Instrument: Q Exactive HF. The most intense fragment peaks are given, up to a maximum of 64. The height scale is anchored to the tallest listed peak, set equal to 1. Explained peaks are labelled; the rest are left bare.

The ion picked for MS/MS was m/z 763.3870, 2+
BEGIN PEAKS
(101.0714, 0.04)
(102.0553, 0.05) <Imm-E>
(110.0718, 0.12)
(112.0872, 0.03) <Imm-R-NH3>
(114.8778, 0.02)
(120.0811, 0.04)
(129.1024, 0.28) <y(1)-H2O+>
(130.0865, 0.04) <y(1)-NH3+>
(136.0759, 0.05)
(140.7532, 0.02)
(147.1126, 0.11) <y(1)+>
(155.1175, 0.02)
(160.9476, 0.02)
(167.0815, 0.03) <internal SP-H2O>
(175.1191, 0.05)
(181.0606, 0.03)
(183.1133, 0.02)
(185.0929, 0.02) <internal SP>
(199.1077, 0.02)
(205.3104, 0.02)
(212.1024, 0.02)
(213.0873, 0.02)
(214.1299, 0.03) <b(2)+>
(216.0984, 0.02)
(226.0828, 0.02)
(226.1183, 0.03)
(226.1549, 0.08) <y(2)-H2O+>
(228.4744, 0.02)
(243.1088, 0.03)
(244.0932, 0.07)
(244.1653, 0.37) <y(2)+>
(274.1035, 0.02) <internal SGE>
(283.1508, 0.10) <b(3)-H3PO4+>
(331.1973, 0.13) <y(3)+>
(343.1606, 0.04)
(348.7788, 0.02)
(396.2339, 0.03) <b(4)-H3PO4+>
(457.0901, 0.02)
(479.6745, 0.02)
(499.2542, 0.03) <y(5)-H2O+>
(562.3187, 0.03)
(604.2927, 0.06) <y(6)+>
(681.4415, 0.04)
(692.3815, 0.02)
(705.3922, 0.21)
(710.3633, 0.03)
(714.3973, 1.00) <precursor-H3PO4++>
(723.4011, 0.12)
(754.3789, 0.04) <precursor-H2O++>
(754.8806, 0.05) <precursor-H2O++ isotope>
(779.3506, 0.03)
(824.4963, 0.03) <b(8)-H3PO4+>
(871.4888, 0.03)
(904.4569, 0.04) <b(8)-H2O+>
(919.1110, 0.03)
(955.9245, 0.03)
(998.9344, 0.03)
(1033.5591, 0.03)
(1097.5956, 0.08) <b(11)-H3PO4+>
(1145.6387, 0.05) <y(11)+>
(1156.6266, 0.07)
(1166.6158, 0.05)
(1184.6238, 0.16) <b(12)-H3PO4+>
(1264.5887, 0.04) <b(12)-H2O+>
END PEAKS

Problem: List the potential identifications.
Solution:
  RGS(+79.97)LTLTISGESPK (highly likely)
  RGSLT(+79.97)LTISGESPK (less likely)